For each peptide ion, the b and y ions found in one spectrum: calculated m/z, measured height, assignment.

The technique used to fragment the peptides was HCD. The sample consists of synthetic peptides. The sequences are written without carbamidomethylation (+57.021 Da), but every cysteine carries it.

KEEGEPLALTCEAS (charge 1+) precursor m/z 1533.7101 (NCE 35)
(258.145,13) b2+
(387.187,12) b3+
(444.209,6) b4+
(466.160,7) y4+
(567.208,9) y5+
(573.251,80) b5+
(670.304,14) b6+
(680.292,7) y6+
(751.329,7) y7+
(783.388,77) b7+
(854.425,100) b8+
(961.466,83) y9+
(967.509,91) b9+
(1068.557,34) b10+
(1147.530,4) y11+
(1228.588,11) b11+
(1357.630,16) b12+
(1428.667,14) b13+

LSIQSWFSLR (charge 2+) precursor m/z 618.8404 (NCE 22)
(175.119,3) y1+
(201.123,32) b2+
(288.203,4) y2+
(314.207,10) b3+
(375.235,23) y3+
(442.266,23) b4+
(462.240,16) y7++
(518.782,72) y8++
(522.303,39) y4+
(529.298,10) b5+
(562.298,14) y9++
(708.383,36) y5+
(715.377,4) b6+
(795.415,100) y6+
(923.473,87) y7+
(1036.557,26) y8+
(1123.589,19) y9+

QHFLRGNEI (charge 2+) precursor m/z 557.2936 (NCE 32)
(132.102,7) y1+
(266.125,10) b2+
(413.193,4) b3+
(491.746,28) b8++
(493.264,22) y8++
(588.310,21) y5+
(701.394,38) y6+
(848.462,100) y7+
(985.521,4) y8+

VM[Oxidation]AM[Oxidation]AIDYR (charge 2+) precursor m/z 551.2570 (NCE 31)
(175.119,7) y1+
(247.111,28) b2+
(318.148,15) b3+
(338.182,100) y2+
(428.205,3) y7++
(453.209,16) y3+
(465.184,4) b4+
(501.723,8) y8++
(536.221,3) b5+
(566.293,12) y4+
(637.330,32) y5+
(784.366,20) y6+
(855.403,75) y7+
(1002.438,4) y8+

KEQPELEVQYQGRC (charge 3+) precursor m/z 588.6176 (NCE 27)
(179.048,10) y1+
(260.618,3) y4++
(306.653,4) b5++
(335.150,2) y2+
(342.150,13) y5++
(363.195,4) b6++
(386.203,20) b3+
(392.171,42) y3+
(406.179,7) y6++
(427.716,13) b7++
(455.714,7) y7++
(477.251,8) b8++
(520.230,45) y4+
(541.280,5) b9++
(612.299,17) b5+
(622.812,5) b10++
(683.293,100) y5+
(689.825,8) y11++
(725.383,25) b6+
(793.402,6) b13++
(811.352,48) y6+
(854.425,80) b7+
(910.420,12) y7+
(953.494,28) b8+
(1039.463,3) y8+
(1081.552,17) b9+
(1244.616,2) b10+

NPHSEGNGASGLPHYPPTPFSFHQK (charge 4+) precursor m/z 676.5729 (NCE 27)
(147.113,5) y1+
(212.103,6) b2+
(275.171,6) y2+
(397.165,11) b8++
(412.230,6) y3+
(432.683,7) b9++
(445.730,100) y7++
(476.199,3) b10++
(506.896,6) b15+++
(528.265,6) y13+++
(559.299,6) y4+
(565.237,3) b5+
(584.967,3) y15+++
(593.306,16) y10++
(622.258,5) b6+
(646.331,32) y5+
(674.838,3) y11++
(678.308,4) b14++
(743.367,3) y12++
(759.840,24) b15++
(791.894,26) y13++
(793.399,27) y6+
(808.366,4) b16++
(831.396,5) y23+++
(864.359,10) b9+
(876.946,4) y15++
(890.452,64) y7+
(907.416,26) b18++
(920.462,42) y16++
(955.981,4) y17++
(984.492,3) y18++
(1008.413,10) b11+
(1088.552,4) y9+
(1121.497,5) b12+
(1185.605,13) y10+
(1518.672,4) b15+

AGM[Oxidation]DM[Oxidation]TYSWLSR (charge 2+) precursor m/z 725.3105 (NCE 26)
(175.119,16) y1+
(262.151,77) y2+
(276.101,25) b3+
(375.235,61) y3+
(391.128,28) b4+
(530.250,1) y8++
(538.164,17) b5+
(561.314,48) y4+
(587.763,3) y9++
(639.211,11) b6+
(648.346,100) y5+
(661.281,47) y10++
(689.792,21) y11++
(802.275,13) b7+
(811.410,73) y6+
(889.307,6) b8+
(912.457,79) y7+
(1059.493,31) y8+
(1075.386,5) b9+
(1174.520,62) y9+
(1188.470,6) b10+

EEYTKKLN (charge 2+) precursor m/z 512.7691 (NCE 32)
(133.061,100) y1+
(246.145,22) y2+
(259.092,76) b2+
(302.195,14) y5++
(374.240,71) y3+
(383.727,78) y6++
(422.156,12) b3+
(446.742,23) b7++
(448.248,23) y7++
(502.335,52) y4+
(603.382,93) y5+
(766.446,76) y6+
(892.477,12) b7+

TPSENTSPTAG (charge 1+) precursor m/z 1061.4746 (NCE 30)
(199.108,31) b2+
(286.140,7) b3+
(345.177,100) y4+
(415.182,26) b4+
(432.209,18) y5+
(529.225,51) b5+
(630.273,33) b6+
(717.305,48) b7+
(915.405,11) b9+
(960.427,11) y10+
(986.443,14) b10+

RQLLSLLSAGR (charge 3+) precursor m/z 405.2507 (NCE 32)
(175.119,12) y1+
(195.608,2) y4++
(232.140,8) y2+
(252.150,2) y5++
(285.167,10) b2+
(299.687,5) b5++
(303.178,19) y3+
(390.210,100) y4+
(398.251,25) b3+
(503.294,46) y5+
(511.335,13) b4+
(598.367,44) b5+
(616.378,7) y6+
(703.410,11) y7+
(711.451,39) b6+
(824.535,2) b7+

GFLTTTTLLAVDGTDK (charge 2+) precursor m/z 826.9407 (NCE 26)
(147.113,2) y1+
(205.097,28) b2+
(262.140,4) y2+
(318.181,31) b3+
(363.187,2) y3+
(419.229,26) b4+
(420.209,20) y4+
(520.277,6) b5+
(535.236,29) y5+
(617.830,1) y12++
(621.324,4) b6+
(634.304,27) y6+
(668.354,5) y13++
(705.341,64) y7+
(722.372,5) b7+
(818.425,100) y8+
(835.456,5) b8+
(931.509,46) y9+
(948.540,4) b9+
(1019.577,2) b10+
(1032.557,61) y10+
(1118.646,1) b11+
(1133.605,68) y11+
(1234.652,61) y12+
(1335.700,54) y13+
(1448.784,5) y14+